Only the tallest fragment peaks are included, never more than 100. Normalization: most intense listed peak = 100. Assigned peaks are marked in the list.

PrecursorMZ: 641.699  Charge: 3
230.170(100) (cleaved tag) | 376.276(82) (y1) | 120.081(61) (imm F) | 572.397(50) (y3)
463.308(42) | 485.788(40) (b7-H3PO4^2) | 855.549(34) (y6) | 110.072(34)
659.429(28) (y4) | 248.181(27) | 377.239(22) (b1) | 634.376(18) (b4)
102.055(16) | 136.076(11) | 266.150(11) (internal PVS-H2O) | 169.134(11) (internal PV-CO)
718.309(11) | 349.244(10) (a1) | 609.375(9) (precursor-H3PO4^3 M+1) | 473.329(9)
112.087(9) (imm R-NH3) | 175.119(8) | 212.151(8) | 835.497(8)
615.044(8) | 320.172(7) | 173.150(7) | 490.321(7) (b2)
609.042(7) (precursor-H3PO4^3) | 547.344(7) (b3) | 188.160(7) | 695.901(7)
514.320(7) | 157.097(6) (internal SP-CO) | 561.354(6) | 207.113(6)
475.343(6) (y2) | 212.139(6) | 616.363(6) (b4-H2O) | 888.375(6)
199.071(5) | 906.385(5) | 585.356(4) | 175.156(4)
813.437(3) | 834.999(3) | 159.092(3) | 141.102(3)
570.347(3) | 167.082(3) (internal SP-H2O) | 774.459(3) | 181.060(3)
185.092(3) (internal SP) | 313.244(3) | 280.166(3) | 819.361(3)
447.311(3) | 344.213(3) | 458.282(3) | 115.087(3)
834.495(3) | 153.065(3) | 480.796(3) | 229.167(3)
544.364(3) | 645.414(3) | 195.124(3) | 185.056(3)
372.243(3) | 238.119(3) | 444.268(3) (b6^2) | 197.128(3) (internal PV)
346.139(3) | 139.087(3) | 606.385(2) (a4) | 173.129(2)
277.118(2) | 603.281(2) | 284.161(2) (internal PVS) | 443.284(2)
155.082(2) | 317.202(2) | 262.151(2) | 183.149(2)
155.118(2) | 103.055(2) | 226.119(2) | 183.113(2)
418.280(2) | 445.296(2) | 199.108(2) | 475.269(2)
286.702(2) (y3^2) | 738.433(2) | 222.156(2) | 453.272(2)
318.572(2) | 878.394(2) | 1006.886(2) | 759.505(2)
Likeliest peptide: (+229.16)-FIGSPRT(+79.97)PVSPVK(+229.16)
Chance of being right: 99%
Chemical formula: C80[13C]8H146N19[15N]2O24P | Monoisotopic mass: 1922.0796 Da | Matched intensity: 59% | Bonds covered: 10 of 12 | Source protein: Ribosomal protein S6 kinase beta-1 (RPS6KB1, P23443) | Location: 438-450 | Taxon: Homo sapiens | Measured neutral mass: 1922.075 Da | Order not fixed by the main ion series: P5-R6, P8-V9

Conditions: Origin (species): Homo sapiens. The sample: strain: MCF-7; material: cells; mixed conditions: estrogen; estrogen plus rapamycin. Source instrument: Q Exactive.